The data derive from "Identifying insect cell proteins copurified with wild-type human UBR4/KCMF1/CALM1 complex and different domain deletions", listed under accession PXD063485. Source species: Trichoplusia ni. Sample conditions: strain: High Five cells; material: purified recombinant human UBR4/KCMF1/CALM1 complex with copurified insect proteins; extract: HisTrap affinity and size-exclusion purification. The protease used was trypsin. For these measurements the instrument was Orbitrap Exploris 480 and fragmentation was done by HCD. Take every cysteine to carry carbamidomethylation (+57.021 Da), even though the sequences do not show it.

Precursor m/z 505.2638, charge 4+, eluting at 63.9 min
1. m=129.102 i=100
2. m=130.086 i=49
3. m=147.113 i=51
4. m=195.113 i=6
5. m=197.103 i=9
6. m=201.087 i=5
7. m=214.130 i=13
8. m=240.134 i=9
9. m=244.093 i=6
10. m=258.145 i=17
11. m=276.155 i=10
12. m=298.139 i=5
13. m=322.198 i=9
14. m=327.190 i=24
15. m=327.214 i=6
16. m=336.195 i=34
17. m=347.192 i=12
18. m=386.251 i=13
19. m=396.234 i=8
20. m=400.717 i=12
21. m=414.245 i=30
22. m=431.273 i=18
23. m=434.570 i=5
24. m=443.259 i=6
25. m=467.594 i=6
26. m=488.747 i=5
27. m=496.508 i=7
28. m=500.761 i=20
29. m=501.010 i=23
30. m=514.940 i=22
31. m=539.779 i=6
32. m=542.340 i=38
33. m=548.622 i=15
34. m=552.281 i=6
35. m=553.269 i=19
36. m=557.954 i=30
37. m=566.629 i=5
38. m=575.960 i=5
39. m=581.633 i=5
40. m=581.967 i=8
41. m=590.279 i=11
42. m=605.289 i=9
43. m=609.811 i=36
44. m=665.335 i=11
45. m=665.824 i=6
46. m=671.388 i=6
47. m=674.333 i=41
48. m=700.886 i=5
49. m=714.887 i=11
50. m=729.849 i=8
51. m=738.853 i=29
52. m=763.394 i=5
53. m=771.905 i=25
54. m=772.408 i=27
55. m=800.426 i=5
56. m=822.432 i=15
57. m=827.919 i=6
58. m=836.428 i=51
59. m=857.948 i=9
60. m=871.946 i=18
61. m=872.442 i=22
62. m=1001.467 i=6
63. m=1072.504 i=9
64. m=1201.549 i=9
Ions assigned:
m/z 129.102: y1-H2O
m/z 130.086: y1-NH3
m/z 147.113: y1
m/z 197.103: b2-NH3
m/z 201.087: internal EA
m/z 214.130: b2
m/z 244.093: internal NE
m/z 258.145: y2-H2O
m/z 276.155: y2
m/z 327.190: b6-H2O++
m/z 327.214: b3
m/z 336.195: b6++
m/z 347.192: y3
m/z 386.251: a4
m/z 396.234: b4-H2O
m/z 400.717: b7++
m/z 414.245: b4
m/z 488.747: y8++
m/z 500.761: p-H2O++++
m/z 501.010: p-NH3++++
m/z 514.940: b13+++
m/z 542.340: b5
m/z 553.269: y9++
m/z 557.954: b14+++
m/z 581.633: b15+++
m/z 581.967: b15+++ isotope
m/z 590.279: y5
m/z 609.811: y10++
m/z 665.824: y11-NH3++
m/z 671.388: b6
m/z 674.333: y11++
m/z 714.887: b12++
m/z 729.849: y12-H2O++
m/z 738.853: y12++
m/z 763.394: b13-NH3++
m/z 771.905: b13++
m/z 772.408: b13++ isotope
m/z 800.426: b7
m/z 827.919: b14-NH3++
m/z 836.428: b14++
m/z 871.946: b15++
m/z 872.442: b15++ isotope
Best candidate: GRLSKEEIERMVNEAEK
Confidence: 99%
Molecular formula: C83H144N26O30S
Error: -0.1 ppm
Share of listed intensity explained: 83%
Bond coverage: 13 of 16
Observed mass: 2017.026 Da